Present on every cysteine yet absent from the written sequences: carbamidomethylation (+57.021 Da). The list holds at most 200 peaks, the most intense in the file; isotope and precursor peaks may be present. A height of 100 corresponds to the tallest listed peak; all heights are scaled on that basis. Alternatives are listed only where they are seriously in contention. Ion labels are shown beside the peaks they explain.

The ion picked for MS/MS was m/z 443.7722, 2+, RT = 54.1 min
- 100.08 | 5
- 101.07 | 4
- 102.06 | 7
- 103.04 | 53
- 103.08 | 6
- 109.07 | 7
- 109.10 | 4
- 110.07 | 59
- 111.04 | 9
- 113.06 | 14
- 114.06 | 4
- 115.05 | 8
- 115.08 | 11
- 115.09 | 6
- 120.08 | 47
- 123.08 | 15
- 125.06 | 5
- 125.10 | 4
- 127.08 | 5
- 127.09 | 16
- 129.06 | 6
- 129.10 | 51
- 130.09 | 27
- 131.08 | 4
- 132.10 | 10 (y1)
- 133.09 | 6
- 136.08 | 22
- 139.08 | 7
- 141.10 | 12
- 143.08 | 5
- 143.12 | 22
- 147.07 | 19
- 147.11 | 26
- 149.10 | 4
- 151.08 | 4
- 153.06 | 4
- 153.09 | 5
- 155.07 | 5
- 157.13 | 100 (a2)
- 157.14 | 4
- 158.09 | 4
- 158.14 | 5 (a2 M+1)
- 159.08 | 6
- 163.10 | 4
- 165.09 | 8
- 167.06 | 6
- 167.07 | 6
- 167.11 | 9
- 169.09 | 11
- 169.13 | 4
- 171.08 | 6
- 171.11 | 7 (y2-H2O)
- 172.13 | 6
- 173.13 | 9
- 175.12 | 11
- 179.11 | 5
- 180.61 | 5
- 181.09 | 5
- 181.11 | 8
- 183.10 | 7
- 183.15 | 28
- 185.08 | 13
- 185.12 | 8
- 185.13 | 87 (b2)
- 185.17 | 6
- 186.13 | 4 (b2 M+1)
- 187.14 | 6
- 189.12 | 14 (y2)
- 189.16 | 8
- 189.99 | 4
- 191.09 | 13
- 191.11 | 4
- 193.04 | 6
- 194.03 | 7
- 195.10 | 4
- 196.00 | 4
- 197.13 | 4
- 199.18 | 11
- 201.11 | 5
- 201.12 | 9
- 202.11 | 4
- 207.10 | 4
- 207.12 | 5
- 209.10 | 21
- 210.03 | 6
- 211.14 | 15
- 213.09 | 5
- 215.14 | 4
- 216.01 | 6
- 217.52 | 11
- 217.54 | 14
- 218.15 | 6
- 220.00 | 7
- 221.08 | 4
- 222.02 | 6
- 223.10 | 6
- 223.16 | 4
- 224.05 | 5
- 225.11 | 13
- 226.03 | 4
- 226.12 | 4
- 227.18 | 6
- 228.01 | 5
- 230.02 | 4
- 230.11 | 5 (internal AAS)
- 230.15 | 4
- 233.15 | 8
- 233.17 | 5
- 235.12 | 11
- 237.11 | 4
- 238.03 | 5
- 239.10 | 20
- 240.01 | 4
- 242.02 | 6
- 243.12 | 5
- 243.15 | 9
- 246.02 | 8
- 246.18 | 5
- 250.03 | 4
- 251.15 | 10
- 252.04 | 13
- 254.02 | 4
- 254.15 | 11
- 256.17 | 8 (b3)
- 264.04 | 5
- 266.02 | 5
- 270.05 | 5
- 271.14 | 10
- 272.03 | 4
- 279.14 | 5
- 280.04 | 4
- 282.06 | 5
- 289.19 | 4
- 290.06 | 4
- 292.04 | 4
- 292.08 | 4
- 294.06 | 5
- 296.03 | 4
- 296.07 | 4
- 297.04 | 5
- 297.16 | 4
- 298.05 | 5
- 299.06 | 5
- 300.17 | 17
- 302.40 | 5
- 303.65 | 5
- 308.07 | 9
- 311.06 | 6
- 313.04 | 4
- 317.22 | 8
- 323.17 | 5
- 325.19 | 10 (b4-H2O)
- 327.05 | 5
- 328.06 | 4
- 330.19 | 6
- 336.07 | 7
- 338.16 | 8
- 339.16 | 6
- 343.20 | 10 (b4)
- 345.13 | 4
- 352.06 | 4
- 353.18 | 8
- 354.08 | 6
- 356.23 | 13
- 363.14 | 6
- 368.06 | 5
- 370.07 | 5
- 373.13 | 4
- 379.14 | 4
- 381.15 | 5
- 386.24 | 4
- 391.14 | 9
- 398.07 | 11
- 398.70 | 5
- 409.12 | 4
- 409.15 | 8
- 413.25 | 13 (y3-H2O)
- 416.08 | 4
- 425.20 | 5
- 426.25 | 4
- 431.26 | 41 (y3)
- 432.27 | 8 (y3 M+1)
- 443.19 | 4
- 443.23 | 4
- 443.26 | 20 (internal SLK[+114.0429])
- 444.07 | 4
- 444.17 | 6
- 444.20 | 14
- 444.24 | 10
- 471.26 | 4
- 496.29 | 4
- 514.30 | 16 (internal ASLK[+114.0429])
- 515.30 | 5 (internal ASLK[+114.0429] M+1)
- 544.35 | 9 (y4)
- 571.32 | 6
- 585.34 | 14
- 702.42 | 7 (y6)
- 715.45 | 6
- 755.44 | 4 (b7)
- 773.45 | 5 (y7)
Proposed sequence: IAASLK[+114.0429]GI, probability 0.99
Formula: C39H71N11O12
Error: +1.7 ppm
Share of listed intensity explained: 21%
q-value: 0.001
Protein: Ganglioside GM2 activator (GM2A, P17900)
Organism: Homo sapiens
Precursor neutral mass: 885.530 Da

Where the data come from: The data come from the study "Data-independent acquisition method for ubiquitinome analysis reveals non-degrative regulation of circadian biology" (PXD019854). Organism: Homo sapiens. Digestion protease: trypsin. Acquisition: HCD on Q Exactive.